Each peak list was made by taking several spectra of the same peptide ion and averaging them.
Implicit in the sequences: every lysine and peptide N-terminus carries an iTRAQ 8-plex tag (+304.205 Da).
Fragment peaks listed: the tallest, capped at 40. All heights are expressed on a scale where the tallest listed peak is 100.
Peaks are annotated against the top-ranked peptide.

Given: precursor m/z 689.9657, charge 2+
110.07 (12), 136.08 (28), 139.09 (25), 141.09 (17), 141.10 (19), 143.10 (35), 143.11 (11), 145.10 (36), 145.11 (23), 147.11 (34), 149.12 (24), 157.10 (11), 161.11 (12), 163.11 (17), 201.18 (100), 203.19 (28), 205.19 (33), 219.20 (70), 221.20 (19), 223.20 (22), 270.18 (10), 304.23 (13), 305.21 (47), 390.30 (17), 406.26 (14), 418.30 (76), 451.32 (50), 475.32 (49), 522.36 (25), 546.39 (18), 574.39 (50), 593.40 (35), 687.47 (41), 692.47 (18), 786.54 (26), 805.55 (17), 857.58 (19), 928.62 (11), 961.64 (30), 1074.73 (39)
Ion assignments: 157.10 internal GV | 270.18 internal GVL | 305.21 tag ion | 390.30 a1 | 418.30 b1 | 451.32 y1 | 475.32 b2 | 522.36 y2 | 546.39 a3 | 574.39 b3 | 593.40 y3 | 687.47 b4 | 692.47 y4 | 786.54 b5 | 805.55 y5 | 857.58 b6 | 928.62 b7 | 961.64 y7
Top hit: IGVLVAAK - 99%
Modifications: only the fixed ones
Molecular formula: C50[13C]14H115N15[15N]2O15
Source protein: Elongation factor Ts (tsf, P0A6P1)
Protein positions: 152-159
Taxon: Escherichia coli
Order taken from the database: none

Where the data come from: Derived from Escherichia coli. MS/MS fragmentation: HCD.